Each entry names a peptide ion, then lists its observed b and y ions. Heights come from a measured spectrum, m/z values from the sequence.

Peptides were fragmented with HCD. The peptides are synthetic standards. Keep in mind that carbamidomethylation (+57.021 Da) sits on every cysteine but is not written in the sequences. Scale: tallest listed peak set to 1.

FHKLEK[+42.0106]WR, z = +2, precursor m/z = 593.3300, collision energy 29
175.119 0.08 "y1";
285.135 0.92 "b2";
413.230 0.07 "b3";
451.266 0.07 "y6^2+";
519.796 0.51 "y7^2+";
526.314 0.05 "b4";
531.304 0.05 "y3";
660.346 0.20 "y4";
773.430 0.48 "y5";
901.525 1.00 "y6"

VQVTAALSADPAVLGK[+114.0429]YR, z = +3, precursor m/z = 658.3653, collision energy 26
175.119 0.06 "y1";
228.134 0.91 "b2";
327.203 0.24 "b3";
338.182 0.10 "y2";
375.716 0.06 "y5^2+";
425.251 0.04 "y6^2+";
428.250 0.07 "b4";
499.287 0.09 "b5";
509.296 0.59 "y8^2+";
566.809 0.11 "y9^2+";
570.325 0.16 "b6";
580.320 0.06 "y3";
602.328 0.05 "y10^2+";
637.342 1.00 "y4";
645.844 0.11 "y11^2+";
683.409 0.16 "b7";
702.386 0.19 "y12^2+";
737.904 0.22 "y13^2+";
750.426 0.80 "y5";
770.441 0.03 "b8";
773.423 0.22 "y14^2+";
823.947 0.37 "y15^2+";
849.494 0.25 "y6";
873.481 0.55 "y16^2+";
920.531 0.13 "y7";
937.510 0.04 "y17^2+";
956.505 0.15 "b10";
1017.584 0.85 "y8";
1124.595 0.12 "b12";
1132.611 0.28 "y9";
1203.648 0.17 "y10";
1290.680 0.25 "y11";
1403.764 0.04 "y12"

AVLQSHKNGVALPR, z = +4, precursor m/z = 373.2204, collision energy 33
136.589 0.02 "y2^2+";
171.113 0.29 "b2";
175.119 0.55 "y1";
272.172 0.84 "y2";
284.197 0.01 "b3";
385.256 0.23 "y3";
427.764 0.06 "y8^2+";
456.293 1.00 "y4";
539.809 0.20 "y10^2+";
555.361 0.07 "y5";
603.839 0.07 "y11^2+";
612.383 0.22 "y6";
660.381 0.04 "y12^2+";
726.426 0.45 "y7";
854.521 0.25 "y8";
935.506 0.04 "b9";
991.580 0.01 "y9"

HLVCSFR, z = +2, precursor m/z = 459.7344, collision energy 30
175.119 0.08 "y1";
251.150 0.47 "b2";
322.187 0.02 "y2";
350.219 0.05 "b3";
409.219 0.03 "y3";
569.250 0.21 "y4";
597.281 0.02 "b5";
668.318 1.00 "y5";
781.403 0.64 "y6"

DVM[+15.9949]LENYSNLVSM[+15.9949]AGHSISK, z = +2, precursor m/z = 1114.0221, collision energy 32
147.113 0.05 "y1";
215.103 0.13 "b2";
234.145 0.24 "y2";
347.229 0.05 "y3";
362.138 1.00 "b3";
434.261 0.26 "y4";
475.222 0.28 "b4";
571.320 0.05 "y5";
604.265 0.23 "b5";
628.341 0.20 "y6";
699.378 0.23 "y7";
718.308 0.10 "b6";
812.393 0.05 "y15^2+";
846.414 0.06 "y8";
876.915 0.04 "y16^2+";
881.371 0.24 "b7";
933.446 0.64 "y9";
1032.514 0.27 "y10";
1145.598 0.10 "y11";
1259.641 0.07 "y12";
1346.673 0.20 "y13"

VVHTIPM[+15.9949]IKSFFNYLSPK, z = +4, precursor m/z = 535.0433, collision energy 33
147.113 0.20 "y1";
199.144 0.03 "b2";
222.644 0.02 "y4^2+";
244.166 0.71 "y2";
304.176 0.05 "y5^2+";
324.197 0.07 "b6^2+";
331.198 1.00 "y3";
336.203 0.17 "b3";
361.198 0.01 "y6^2+";
397.715 0.07 "b7^2+";
437.251 0.20 "b4";
444.282 0.42 "y4";
454.257 0.02 "b8^2+";
529.946 0.03 "y13^3+";
550.335 0.29 "b5";
561.821 0.05 "b10^2+";
607.345 0.33 "y5";
615.830 0.03 "y10^2+";
635.355 0.17 "b11^2+";
672.372 0.01 "y11^2+";
708.889 0.07 "b12^2+";
721.388 0.18 "y6";
745.889 0.03 "y12^2+";
765.911 0.07 "b13^2+";
794.423 0.13 "b7";
847.442 0.02 "b14^2+";
868.456 0.06 "y7";
907.507 0.18 "b8";
1035.602 0.02 "b9";
1102.557 0.03 "y9"

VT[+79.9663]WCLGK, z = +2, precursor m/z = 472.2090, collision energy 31
147.113 0.17 "y1";
204.134 0.53 "y2";
281.090 0.10 "b2";
317.218 0.66 "y3";
332.168 0.03 "y5^2+";
477.249 1.00 "y4";
663.328 0.78 "y5";
844.342 0.05 "y6"

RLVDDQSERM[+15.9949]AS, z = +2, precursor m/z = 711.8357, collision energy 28
484.288 1.00 "b4";
599.315 0.75 "b5";
824.357 0.50 "y7";
939.384 0.50 "y8"

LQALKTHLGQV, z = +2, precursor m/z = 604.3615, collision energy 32
118.086 0.02 "y1";
242.150 1.00 "b2";
246.145 0.09 "y2";
303.166 0.11 "y3";
313.187 0.57 "b3";
391.730 0.02 "y7^2+";
396.740 0.04 "b7^2+";
416.250 0.09 "y4";
426.271 0.05 "b4";
448.272 0.02 "y8^2+";
453.282 0.03 "b8^2+";
481.793 0.05 "b9^2+";
483.790 0.16 "y9^2+";
545.822 0.27 "b10^2+";
547.819 0.21 "y10^2+";
553.309 0.17 "y5";
654.357 0.21 "y6";
655.414 0.04 "b6";
782.452 0.32 "y7";
792.473 0.15 "b7";
895.536 0.32 "y8";
905.557 0.14 "b8";
962.578 0.11 "b9";
966.573 0.99 "y9";
1094.632 0.03 "y10"

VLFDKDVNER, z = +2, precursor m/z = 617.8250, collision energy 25
175.119 0.06 "y1";
213.160 0.33 "b2";
380.701 0.06 "y6^2+";
418.204 0.06 "y3";
438.215 0.09 "y7^2+";
475.255 0.06 "b4";
511.749 1.00 "y8^2+";
517.273 0.12 "y4";
568.291 0.48 "y9^2+";
632.300 0.24 "y5";
718.377 0.06 "b6";
760.395 0.18 "y6";
875.422 0.21 "y7";
1022.490 0.36 "y8"

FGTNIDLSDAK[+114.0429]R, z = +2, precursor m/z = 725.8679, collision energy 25
175.119 0.07 "y1";
205.097 0.04 "b2";
306.145 0.05 "b3";
417.257 0.04 "y2";
420.188 0.11 "b4";
488.294 0.05 "y3";
533.272 0.18 "b5";
573.299 0.08 "y9^2+";
603.321 0.13 "y4";
623.823 0.12 "y10^2+";
648.299 0.10 "b6";
652.334 0.09 "y11^2+";
690.353 0.45 "y5";
761.383 0.05 "b7";
803.437 0.30 "y6";
848.415 0.02 "b8";
918.464 1.00 "y7";
963.442 0.02 "b9";
1031.548 0.22 "y8";
1145.591 0.12 "y9";
1276.617 0.03 "b11";
1303.660 0.02 "y11"

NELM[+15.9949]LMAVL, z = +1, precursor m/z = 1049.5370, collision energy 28
244.093 0.20 "b2";
357.177 0.41 "b3";
504.212 1.00 "b4";
617.296 0.68 "b5";
748.337 0.56 "b6";
819.374 0.76 "b7";
918.442 0.31 "b8"

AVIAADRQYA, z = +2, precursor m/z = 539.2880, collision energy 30
171.113 0.40 "b2";
253.118 0.07 "y2";
284.197 0.25 "b3";
355.234 0.08 "b4";
426.271 0.02 "b5";
454.235 0.10 "y8^2+";
537.278 0.07 "y4";
652.305 0.21 "y5";
697.399 0.04 "b7";
723.342 0.65 "y6";
794.379 1.00 "y7";
825.458 0.14 "b8";
907.463 0.61 "y8"